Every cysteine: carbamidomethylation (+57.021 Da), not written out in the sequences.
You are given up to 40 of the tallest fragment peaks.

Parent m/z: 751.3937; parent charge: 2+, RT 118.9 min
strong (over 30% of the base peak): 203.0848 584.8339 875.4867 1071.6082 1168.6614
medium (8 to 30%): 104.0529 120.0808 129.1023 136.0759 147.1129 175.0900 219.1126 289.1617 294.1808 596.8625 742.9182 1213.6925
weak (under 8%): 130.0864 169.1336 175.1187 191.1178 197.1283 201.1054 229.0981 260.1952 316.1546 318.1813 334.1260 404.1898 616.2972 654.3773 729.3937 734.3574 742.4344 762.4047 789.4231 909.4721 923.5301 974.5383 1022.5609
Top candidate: MAMPPVPEELFLK 99%
Modifications: none; Precursor error: +0.5 ppm; Bond coverage: 6 of 12; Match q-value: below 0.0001; Order taken from the database: M1-A2, P5-V6, P7-F11
Peak annotations:
ion	m/z
imm. M	104.0529
imm. F	120.0808
y1-H2O+	129.1023
y1-NH3+	130.0864
y1+	147.1129
PV-CO internal	169.1336
a2+	175.0900
PV internal	197.1283
b2+	203.0848
y2+	260.1952
PPV internal	294.1808
b3+	334.1260
y10++	584.8339
PEELF internal	616.2972
y7+	875.4867
y9+	1071.6082
y10+	1168.6614

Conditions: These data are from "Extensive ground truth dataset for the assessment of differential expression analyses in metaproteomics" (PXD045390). Proteolytic enzyme: trypsin. Fragmentation: HCD; instrument: Orbitrap Exploris 480.